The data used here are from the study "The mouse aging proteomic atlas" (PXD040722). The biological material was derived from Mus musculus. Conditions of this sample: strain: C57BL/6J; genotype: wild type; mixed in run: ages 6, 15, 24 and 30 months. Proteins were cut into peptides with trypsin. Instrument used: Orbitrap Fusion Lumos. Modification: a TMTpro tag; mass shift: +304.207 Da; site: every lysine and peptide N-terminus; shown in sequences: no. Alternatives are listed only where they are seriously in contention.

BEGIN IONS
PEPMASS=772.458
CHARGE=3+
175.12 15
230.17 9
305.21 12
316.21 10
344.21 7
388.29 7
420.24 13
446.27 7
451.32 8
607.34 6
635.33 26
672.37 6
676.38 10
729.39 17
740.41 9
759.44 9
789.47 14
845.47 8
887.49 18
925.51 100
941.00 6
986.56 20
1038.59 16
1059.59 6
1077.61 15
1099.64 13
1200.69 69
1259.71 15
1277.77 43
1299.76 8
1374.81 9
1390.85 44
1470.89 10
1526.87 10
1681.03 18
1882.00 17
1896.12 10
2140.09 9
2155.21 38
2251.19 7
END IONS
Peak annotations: 175.12 y1 +R, 446.27 y4 +TLG, 672.37 y6 +PE, 729.39 y7 +G, 925.51 y9 +PV, 1038.59 y10 +I, 1470.89 y11 +K, 1681.03 y13 +PI, 1896.12 y16 +SGA, 420.24 b1 +D, 635.33 b4 +SGA, 845.47 b6 +PI, 1277.77 b7 +K, 1390.85 b8 +I, 607.34 a4, 305.21 whole tag
Interpretation: DSGAPIKIPVGPETLGR (99%)
Mods: only the fixed ones | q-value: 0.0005 | Protein: ATP synthase F(1) complex catalytic subunit beta, mitochondrial (Atp5f1b, P56480) | Organism: Mus musculus | Peptide ends: one end was not made by the enzyme